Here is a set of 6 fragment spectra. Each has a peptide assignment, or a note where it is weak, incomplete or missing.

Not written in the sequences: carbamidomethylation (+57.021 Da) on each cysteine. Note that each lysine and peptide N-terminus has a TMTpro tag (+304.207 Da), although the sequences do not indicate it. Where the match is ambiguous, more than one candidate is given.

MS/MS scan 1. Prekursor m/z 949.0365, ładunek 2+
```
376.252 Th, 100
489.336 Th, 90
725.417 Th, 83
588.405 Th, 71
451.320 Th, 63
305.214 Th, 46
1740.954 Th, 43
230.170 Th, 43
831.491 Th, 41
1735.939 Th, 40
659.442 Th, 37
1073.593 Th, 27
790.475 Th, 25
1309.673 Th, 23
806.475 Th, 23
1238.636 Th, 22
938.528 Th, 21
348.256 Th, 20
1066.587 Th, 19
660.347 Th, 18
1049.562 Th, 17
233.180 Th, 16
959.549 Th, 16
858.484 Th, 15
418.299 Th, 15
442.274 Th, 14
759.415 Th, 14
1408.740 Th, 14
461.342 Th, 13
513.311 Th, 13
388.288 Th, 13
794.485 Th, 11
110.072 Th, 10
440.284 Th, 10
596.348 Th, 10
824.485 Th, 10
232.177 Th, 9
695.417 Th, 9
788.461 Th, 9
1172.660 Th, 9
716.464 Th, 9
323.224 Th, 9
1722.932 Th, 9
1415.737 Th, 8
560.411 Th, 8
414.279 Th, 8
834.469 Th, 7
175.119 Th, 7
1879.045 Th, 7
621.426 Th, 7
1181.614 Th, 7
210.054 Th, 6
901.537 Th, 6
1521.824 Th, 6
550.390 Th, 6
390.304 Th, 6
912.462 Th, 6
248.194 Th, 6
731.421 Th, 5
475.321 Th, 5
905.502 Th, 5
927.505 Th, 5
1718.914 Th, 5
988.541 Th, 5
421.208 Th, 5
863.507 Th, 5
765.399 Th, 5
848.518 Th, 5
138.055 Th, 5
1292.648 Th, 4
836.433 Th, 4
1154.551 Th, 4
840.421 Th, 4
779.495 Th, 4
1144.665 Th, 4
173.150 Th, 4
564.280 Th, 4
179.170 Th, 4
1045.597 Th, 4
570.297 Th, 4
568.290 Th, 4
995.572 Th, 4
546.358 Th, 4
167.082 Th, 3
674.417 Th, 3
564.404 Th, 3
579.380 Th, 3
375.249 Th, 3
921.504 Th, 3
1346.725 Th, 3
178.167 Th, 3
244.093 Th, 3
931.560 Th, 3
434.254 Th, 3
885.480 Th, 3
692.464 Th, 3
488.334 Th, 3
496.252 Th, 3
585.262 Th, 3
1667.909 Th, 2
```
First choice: AIVAGDQNVE(-18.01)YK
Match confidence: fairly confident
Other candidates: none close
Protein match: Four and a half LIM domains protein 1 (FHL1, Q13642)
Species: Homo sapiens
Precursor neutral mass: 1896.058 Da
Residues the ladder does not order: E10-Y11
Assignments: 451.320 [y(1)], 725.417 [y(3)], 824.485 [y(4)], 938.528 [y(5)], 1066.587 [y(6)], 1181.614 [y(7)], 1238.636 [y(8)], 1309.673 [y(9)], 1408.740 [y(10)], 1521.824 [y(11)], 376.252 [b(1)], 489.336 [b(2)], 588.405 [b(3)], 659.442 [b(4)], 716.464 [b(5)], 831.491 [b(6)], 959.549 [b(7)], 1073.593 [b(8)], 1172.660 [b(9)], 806.475 [y(4)-H2O], 921.504 [y(5)-NH3], 1049.562 [y(6)-NH3], 1292.648 [y(9)-NH3], 348.256 [a(1)], 461.342 [a(2)], 560.411 [a(3)], 931.560 [a(7)], 1045.597 [a(8)], 1144.665 [a(9)], 244.093 [internal-DQ], 305.214 [intact tag]

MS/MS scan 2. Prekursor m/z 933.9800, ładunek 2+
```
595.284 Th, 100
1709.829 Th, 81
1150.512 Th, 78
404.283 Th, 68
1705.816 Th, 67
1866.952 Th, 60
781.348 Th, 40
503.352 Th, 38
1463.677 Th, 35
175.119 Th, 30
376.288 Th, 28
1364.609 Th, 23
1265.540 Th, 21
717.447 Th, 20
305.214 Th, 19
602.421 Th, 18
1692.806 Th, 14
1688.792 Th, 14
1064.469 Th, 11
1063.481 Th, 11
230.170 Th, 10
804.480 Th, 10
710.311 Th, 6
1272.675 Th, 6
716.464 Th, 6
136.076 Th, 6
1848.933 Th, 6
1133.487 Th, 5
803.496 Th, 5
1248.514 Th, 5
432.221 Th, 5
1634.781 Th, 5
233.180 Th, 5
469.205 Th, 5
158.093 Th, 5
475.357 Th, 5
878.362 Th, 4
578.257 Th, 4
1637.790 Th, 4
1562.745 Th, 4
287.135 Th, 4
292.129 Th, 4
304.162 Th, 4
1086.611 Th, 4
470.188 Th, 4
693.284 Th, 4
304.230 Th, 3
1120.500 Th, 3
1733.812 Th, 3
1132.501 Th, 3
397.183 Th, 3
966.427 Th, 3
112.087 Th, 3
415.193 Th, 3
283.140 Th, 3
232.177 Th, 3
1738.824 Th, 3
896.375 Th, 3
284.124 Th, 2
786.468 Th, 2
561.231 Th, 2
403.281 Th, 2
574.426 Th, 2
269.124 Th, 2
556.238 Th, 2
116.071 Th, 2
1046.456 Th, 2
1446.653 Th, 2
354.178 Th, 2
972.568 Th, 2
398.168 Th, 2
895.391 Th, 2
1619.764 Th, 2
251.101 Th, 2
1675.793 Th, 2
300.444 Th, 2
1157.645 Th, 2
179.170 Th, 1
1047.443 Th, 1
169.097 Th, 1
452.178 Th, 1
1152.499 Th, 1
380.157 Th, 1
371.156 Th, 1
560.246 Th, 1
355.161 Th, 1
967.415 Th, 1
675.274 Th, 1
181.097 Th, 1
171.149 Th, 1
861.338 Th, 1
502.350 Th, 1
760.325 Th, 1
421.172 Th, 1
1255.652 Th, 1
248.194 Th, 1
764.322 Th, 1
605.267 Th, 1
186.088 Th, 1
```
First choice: VVVN(+0.98)SPANADYQER
Match confidence: confident
Other candidates: none close
Protein match: Isoform 2 of LIM domain-binding protein 3 (LDB3, O75112-2)
Species: Homo sapiens
Precursor neutral mass: 1865.945 Da
Residues the ladder does not order: none
Assignments: 175.119 [y(1)], 304.162 [y(2)], 432.221 [y(3)], 595.284 [y(4)], 710.311 [y(5)], 781.348 [y(6)], 895.391 [y(7)], 966.427 [y(8)], 1063.481 [y(9)], 1150.512 [y(10)], 1265.540 [y(11)], 1364.609 [y(12)], 1463.677 [y(13)], 404.283 [b(1)], 503.352 [b(2)], 602.421 [b(3)], 717.447 [b(4)], 804.480 [b(5)], 972.568 [b(7)], 1086.611 [b(8)], 1157.645 [b(9)], 1272.675 [b(10)], 158.093 [y(1)-NH3], 287.135 [y(2)-NH3], 415.193 [y(3)-NH3], 578.257 [y(4)-NH3], 693.284 [y(5)-NH3], 764.322 [y(6)-NH3], 878.362 [y(7)-NH3], 1046.456 [y(9)-NH3], 1132.501 [y(10)-H2O], 1133.487 [y(10)-NH3], 1248.514 [y(11)-NH3], 1446.653 [y(13)-NH3], 786.468 [b(5)-H2O], 1255.652 [b(10)-NH3], 376.288 [a(1)], 475.357 [a(2)], 574.426 [a(3)], 1866.952 [precursor], 169.097 [internal-PA], 186.088 [internal-AN], 283.140 [internal-PAN], 292.129 [internal-YQ], 354.178 [internal-PANA], 371.156 [internal-N(+0.98)SPA], 421.172 [internal-YQE], 469.205 [internal-PANAD], 112.087 [Imm-R-NH3], 136.076 [Imm-Y], 305.214 [intact tag]

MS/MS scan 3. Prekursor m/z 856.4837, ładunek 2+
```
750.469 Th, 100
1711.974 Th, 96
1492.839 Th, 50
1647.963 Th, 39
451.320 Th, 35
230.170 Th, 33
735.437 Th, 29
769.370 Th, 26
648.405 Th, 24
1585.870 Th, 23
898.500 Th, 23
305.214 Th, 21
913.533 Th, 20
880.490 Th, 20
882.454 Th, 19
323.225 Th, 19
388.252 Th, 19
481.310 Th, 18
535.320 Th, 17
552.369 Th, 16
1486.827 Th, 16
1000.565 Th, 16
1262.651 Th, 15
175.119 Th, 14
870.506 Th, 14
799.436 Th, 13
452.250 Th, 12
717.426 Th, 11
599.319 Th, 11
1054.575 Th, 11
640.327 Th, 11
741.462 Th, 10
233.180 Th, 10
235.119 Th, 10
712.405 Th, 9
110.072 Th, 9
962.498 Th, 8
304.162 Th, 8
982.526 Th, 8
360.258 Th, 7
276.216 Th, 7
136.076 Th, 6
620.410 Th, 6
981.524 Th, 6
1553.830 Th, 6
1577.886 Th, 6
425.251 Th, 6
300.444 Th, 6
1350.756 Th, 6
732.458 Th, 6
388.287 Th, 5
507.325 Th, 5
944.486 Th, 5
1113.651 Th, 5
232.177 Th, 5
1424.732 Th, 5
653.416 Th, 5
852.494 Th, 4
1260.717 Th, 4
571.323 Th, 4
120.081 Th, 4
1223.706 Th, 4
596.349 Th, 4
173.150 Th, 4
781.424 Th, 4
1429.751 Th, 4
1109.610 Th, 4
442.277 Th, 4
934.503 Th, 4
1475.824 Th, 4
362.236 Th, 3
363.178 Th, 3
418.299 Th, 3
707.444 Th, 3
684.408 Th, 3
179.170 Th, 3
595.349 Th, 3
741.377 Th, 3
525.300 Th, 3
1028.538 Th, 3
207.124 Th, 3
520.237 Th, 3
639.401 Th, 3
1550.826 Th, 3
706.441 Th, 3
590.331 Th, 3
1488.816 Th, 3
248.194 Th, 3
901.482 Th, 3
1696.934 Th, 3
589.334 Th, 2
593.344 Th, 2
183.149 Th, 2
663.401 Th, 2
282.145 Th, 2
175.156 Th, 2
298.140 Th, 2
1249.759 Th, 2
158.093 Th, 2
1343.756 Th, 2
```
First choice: unknown
Precursor neutral mass: 1710.953 Da

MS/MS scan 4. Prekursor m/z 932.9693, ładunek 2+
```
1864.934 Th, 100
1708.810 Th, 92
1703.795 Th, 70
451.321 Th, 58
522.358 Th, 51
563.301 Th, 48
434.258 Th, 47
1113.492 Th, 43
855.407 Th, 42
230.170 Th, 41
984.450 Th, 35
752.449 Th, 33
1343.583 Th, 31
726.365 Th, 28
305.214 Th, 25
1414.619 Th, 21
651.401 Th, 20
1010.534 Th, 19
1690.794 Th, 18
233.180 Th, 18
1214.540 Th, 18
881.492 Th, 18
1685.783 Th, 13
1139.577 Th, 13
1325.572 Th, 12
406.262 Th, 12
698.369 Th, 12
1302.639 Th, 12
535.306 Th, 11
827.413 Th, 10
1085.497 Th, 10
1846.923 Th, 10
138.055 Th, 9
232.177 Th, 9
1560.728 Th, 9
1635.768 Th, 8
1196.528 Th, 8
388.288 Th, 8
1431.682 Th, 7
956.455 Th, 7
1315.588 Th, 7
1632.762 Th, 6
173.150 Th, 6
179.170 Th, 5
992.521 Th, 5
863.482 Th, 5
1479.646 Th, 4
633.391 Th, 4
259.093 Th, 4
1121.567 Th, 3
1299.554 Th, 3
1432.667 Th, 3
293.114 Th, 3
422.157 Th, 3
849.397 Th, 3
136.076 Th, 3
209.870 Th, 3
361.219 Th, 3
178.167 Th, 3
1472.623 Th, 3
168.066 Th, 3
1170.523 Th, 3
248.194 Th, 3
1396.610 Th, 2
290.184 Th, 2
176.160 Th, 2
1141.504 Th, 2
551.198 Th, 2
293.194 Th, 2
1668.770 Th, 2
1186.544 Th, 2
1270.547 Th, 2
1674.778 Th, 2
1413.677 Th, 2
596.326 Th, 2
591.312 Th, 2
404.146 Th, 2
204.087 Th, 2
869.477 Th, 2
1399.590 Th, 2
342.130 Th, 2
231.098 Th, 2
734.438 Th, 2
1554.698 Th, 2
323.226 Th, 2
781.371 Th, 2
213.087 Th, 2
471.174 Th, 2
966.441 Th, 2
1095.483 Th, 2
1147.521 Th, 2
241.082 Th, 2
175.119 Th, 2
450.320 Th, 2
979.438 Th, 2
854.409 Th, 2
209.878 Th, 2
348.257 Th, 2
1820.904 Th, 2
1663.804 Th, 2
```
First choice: EQ(+0.98)YEEETEAK
Match confidence: confident
Other candidates: none close
Precursor neutral mass: 1863.924 Da
Residues the ladder does not order: none
Assignments: 451.321 [y(1)], 522.358 [y(2)], 651.401 [y(3)], 752.449 [y(4)], 881.492 [y(5)], 1010.534 [y(6)], 1139.577 [y(7)], 1302.639 [y(8)], 1431.682 [y(9)], 434.258 [b(1)], 563.301 [b(2)], 726.365 [b(3)], 855.407 [b(4)], 984.450 [b(5)], 1113.492 [b(6)], 1214.540 [b(7)], 1343.583 [b(8)], 1414.619 [b(9)], 633.391 [y(3)-H2O], 734.438 [y(4)-H2O], 863.482 [y(5)-H2O], 992.521 [y(6)-H2O], 1121.567 [y(7)-H2O], 1413.677 [y(9)-H2O], 966.441 [b(5)-H2O], 1095.483 [b(6)-H2O], 1196.528 [b(7)-H2O], 1325.572 [b(8)-H2O], 1396.610 [b(9)-H2O], 406.262 [a(1)], 535.306 [a(2)], 698.369 [a(3)], 827.413 [a(4)], 956.455 [a(5)], 1085.497 [a(6)], 1186.544 [a(7)], 1315.588 [a(8)], 1864.934 [precursor], 213.087 [internal-ET-H2O], 231.098 [internal-ET], 241.082 [internal-EE-H2O], 259.093 [internal-EE], 293.114 [internal-Q(+0.98)Y], 404.146 [internal-Q(+0.98)YE-H2O], 422.157 [internal-Q(+0.98)YE], 551.198 [internal-Q(+0.98)YEE], 136.076 [Imm-Y], 305.214 [intact tag]

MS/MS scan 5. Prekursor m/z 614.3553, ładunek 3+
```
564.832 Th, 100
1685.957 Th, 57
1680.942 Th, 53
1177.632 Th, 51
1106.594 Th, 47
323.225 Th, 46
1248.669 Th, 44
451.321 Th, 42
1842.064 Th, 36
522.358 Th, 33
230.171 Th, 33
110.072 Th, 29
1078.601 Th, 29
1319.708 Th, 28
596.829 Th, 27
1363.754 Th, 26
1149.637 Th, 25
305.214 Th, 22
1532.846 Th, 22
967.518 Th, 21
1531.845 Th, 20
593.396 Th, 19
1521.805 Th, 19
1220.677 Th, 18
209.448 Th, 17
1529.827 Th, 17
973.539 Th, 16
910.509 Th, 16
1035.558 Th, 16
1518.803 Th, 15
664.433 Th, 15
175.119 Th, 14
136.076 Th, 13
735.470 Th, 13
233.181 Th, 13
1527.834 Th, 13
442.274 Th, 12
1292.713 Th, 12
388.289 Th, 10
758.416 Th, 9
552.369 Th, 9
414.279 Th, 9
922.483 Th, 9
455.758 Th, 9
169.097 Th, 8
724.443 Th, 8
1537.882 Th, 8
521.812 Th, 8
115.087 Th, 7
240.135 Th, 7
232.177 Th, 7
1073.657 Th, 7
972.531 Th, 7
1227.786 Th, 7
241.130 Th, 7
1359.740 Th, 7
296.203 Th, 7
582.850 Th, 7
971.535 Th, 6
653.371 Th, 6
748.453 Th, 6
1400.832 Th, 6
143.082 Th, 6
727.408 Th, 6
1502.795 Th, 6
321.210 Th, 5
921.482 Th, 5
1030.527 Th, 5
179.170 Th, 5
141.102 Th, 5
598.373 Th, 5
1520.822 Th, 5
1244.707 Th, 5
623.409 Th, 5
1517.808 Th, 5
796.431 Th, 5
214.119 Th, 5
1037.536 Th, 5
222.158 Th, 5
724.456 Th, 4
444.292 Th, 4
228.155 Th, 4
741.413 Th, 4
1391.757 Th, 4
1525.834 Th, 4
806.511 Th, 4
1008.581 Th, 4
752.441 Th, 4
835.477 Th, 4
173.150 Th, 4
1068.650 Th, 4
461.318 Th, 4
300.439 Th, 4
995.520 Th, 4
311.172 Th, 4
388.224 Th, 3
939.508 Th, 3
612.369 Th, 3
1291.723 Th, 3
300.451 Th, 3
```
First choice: RP(+15.99)GGSYPAAAAAK
Match confidence: leaning
Other candidates: none close
Precursor neutral mass: 1840.044 Da
Assignments: 451.321 [y(1)], 522.358 [y(2)], 593.396 [y(3)], 664.433 [y(4)], 735.470 [y(5)], 806.511 [y(6)], 461.318 [b(1)], 388.224 [b(5)^2], 1035.558 [b(7)], 1106.594 [b(8)], 1177.632 [b(9)], 1248.669 [b(10)], 1319.708 [b(11)], 758.416 [b(5)-NH3], 921.482 [b(6)-NH3], 1078.601 [a(8)], 1149.637 [a(9)], 1220.677 [a(10)], 214.119 [internal-AAA], 240.135 [internal-PAA], 311.172 [internal-PAAA], 136.076 [Imm-Y], 305.214 [intact tag]

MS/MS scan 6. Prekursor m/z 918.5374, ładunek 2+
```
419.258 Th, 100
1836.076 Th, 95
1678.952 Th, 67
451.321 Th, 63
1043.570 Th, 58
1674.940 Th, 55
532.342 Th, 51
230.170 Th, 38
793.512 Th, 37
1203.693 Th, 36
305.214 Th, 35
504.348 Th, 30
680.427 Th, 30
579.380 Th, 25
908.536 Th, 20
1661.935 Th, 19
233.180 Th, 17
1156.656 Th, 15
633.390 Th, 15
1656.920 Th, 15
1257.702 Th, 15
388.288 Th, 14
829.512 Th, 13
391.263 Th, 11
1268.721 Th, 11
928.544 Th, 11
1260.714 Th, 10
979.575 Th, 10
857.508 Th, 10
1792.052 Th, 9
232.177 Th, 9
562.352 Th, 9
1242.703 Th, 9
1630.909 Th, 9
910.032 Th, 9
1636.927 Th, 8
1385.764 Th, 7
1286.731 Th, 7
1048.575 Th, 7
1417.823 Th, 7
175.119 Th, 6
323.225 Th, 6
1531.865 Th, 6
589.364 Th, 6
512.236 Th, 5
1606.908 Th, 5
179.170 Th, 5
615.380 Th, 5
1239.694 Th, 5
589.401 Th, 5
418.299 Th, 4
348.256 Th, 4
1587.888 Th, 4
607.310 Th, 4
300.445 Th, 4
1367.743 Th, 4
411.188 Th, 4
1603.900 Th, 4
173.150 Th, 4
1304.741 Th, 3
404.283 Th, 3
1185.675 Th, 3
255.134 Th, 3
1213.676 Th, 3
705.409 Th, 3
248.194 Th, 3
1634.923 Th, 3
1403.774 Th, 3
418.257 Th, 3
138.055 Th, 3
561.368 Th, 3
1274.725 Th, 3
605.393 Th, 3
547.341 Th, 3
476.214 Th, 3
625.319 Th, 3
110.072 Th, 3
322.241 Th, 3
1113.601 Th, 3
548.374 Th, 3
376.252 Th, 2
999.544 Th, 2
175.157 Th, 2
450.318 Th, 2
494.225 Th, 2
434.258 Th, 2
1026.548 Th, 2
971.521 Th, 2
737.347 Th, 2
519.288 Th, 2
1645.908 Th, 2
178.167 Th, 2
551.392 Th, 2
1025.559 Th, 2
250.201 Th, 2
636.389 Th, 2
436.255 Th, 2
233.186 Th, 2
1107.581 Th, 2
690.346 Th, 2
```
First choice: NITE(-18.01)IADLTQK
Match confidence: fairly confident
Other candidates: none close
Protein match: Troponin I, cardiac muscle (TNNI3, P19429)
Species: Homo sapiens
Precursor neutral mass: 1835.060 Da
Residues the ladder does not order: E4-I5
Assignments: 451.321 [y(1)], 579.380 [y(2)], 680.427 [y(3)], 793.512 [y(4)], 908.536 [y(5)], 979.575 [y(6)], 1203.693 [y(8)], 1304.741 [y(9)], 1417.823 [y(10)], 419.258 [b(1)], 532.342 [b(2)], 633.390 [b(3)], 857.508 [b(5)], 928.544 [b(6)], 1043.570 [b(7)], 1156.656 [b(8)], 1257.702 [b(9)], 1385.764 [b(10)], 561.368 [y(2)-H2O], 562.352 [y(2)-NH3], 1185.675 [y(8)-H2O], 1286.731 [y(9)-H2O], 615.380 [b(3)-H2O], 1025.559 [b(7)-H2O], 1026.548 [b(7)-NH3], 1239.694 [b(9)-H2O], 1367.743 [b(10)-H2O], 391.263 [a(1)], 504.348 [a(2)], 605.393 [a(3)], 829.512 [a(5)], 910.032 [precursor-NH3^2], 1836.076 [precursor], 411.188 [internal-E(-18.01)IAD], 305.214 [intact tag]

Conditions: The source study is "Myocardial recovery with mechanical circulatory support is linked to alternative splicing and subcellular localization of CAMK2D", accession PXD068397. Derived from Homo sapiens. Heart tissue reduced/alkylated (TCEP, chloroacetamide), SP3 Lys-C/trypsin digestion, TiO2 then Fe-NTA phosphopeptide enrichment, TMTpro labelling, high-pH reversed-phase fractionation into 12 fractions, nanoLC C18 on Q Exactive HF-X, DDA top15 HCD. Enzymatic digestion was performed using trypsin. Tandem mass spectra were obtained on Q Exactive HF-X. Fragments with a clear isotope pattern were recalculated as singly charged ions.